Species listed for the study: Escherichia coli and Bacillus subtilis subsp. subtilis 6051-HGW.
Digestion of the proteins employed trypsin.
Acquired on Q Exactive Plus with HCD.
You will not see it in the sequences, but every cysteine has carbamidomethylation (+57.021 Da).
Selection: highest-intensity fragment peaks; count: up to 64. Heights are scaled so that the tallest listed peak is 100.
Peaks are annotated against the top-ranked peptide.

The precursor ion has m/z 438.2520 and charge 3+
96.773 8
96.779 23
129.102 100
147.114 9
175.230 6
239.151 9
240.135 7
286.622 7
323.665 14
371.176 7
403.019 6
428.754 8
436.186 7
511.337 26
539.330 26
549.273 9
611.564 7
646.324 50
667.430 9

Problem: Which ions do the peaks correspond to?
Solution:
  147.114 y1+ +K
  436.186 y3+ +CE
  549.273 y4+ +I
  646.324 y5+ +P
  323.665 y5++
  539.330 b5+
  667.430 b6+ +K
  129.102 y1-H2O+
  239.151 b2-NH3+
  511.337 a5+
  371.176 int PIC

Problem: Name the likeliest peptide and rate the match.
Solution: VRPSVKPICEK
Confidence: very high
Close rivals: none

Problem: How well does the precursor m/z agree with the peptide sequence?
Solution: Computed m/z 438.2517, giving +0.7 ppm error.

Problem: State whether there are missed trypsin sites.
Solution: There are none.

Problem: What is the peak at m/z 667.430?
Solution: Ion: b6+. m/z: 667.430. Corresponds to the first 6 residues (VRPSVK), charge 1+.